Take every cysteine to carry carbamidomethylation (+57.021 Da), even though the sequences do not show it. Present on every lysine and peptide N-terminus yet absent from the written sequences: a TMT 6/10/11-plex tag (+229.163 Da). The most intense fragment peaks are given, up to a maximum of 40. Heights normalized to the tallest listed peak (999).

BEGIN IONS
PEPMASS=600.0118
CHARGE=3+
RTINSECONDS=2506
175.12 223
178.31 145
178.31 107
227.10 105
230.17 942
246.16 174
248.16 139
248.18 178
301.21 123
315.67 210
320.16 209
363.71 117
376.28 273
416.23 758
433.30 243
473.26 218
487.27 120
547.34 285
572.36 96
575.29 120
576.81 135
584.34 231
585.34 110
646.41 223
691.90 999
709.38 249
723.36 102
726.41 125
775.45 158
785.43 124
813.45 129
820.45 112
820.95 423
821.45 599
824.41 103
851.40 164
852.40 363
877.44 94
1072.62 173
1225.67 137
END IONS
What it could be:
- ADGPRPTVEVNGK: 0.99
Chemical formula: C72[13C]8H134N20[15N]2O24
Share of listed intensity explained: 53%
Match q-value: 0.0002
From protein: Glutathione reductase, mitochondrial (Gsr, P47791)
Protein's organism: Mus musculus
Specificity: one end was not made by the enzyme
Order taken from the database: P4-R5, P6-V8
Fragment assignments: 230.17: whole tag | 301.21: b1 | 363.71: b5^2 | 376.28: y1 | 416.23: b2 | 433.30: y2 | 473.26: b3 | 547.34: y3 | 576.81: b9^2 | 646.41: y4 | 691.90: y11^2 | 709.38: b5-NH3 | 726.41: b5 | 775.45: y5 | 1072.62: y8

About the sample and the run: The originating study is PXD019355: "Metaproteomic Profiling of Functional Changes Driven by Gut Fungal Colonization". In terms of species, the sample is from Mus musculus. Sample details: material: jejunal tissue. Protease: trypsin. Fragment spectra were generated by HCD and measured on Orbitrap Fusion Lumos.